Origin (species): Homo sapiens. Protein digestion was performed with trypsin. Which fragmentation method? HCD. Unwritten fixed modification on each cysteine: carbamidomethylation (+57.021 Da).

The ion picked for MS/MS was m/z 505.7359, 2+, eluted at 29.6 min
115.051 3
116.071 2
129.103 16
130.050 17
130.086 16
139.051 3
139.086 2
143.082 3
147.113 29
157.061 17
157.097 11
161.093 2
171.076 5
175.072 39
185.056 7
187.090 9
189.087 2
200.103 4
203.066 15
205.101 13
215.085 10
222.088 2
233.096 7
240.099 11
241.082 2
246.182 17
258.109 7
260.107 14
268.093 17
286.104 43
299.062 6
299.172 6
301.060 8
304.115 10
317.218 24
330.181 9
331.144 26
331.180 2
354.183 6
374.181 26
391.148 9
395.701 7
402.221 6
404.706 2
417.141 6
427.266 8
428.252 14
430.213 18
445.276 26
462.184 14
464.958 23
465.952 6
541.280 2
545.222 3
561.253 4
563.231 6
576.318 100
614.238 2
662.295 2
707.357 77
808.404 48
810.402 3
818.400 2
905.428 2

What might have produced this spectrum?
N[Deamidated]STMMQAVK [0.99]

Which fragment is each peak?
129.10 = y1-H2O | 130.09 = y1-NH3 | 147.11 = y1 | 161.09 = int(ST-CO) | 171.08 = int(ST-H2O) | 175.07 = a2 | 185.06 = b2-H2O | 189.09 = int(ST) | 200.10 = int(QA) | 203.07 = b2 | 205.10 = int(TM-CO) | 215.09 = int(TM-H2O) | 233.10 = int(TM) | 246.18 = y2 | 260.11 = int(MQ) | 286.10 = b3-H2O | 299.17 = int(QAV) | 304.12 = b3 | 317.22 = y3 | 331.14 = int(MQA) | 354.18 = y6²⁺ | 391.15 = int(MMQ) | 395.70 = y7-H2O²⁺ | 404.71 = y7²⁺ | 417.14 = b4-H2O | 427.27 = y4-H2O | 428.25 = y4-NH3 | 430.21 = int(MQAV) | 445.28 = y4 | 462.18 = int(MMQA) | 576.32 = y5 | 707.36 = y6 | 808.40 = y7

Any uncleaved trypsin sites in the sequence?
The peptide contains none.

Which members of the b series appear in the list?
b2 and b3.

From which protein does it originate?
mRNA-decapping enzyme 1A (DCP1A, Q9NPI6), residues 338 to 346.

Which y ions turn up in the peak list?
y1, y2, y3, y4, y5, y6 and y7.